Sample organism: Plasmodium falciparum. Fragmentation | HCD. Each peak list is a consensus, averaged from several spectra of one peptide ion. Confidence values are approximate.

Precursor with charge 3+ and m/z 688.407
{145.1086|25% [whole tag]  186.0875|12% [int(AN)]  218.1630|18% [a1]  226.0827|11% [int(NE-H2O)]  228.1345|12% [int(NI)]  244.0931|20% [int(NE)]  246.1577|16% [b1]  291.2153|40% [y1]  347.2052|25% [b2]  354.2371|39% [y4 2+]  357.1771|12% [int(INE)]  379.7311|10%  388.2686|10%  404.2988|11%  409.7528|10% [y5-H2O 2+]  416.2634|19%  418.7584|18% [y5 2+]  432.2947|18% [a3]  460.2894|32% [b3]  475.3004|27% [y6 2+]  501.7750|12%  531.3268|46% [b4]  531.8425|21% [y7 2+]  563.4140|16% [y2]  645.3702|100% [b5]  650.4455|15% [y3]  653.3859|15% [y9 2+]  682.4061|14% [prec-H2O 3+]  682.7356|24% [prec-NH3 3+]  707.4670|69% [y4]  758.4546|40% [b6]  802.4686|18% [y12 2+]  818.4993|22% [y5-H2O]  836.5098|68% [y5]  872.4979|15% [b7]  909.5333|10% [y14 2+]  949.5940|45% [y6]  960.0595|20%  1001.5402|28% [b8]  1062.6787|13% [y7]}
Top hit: [iTRAQ4plex]-TTIANINELIEGSK[iTRAQ4plex]K[iTRAQ4plex] - 0.99
Modifications: an iTRAQ 4-plex tag on the N-terminus, an iTRAQ 4-plex tag on K14 and an iTRAQ 4-plex tag on K15
Chemical formula: C82[13C]9H159N22[15N]3O28
Calculated mass: 2062.1999 Da
Intensity explained: 92%
Source protein: Merozoite surface protein 1 (MSP1, Q8I0U8)
Protein positions: 262-276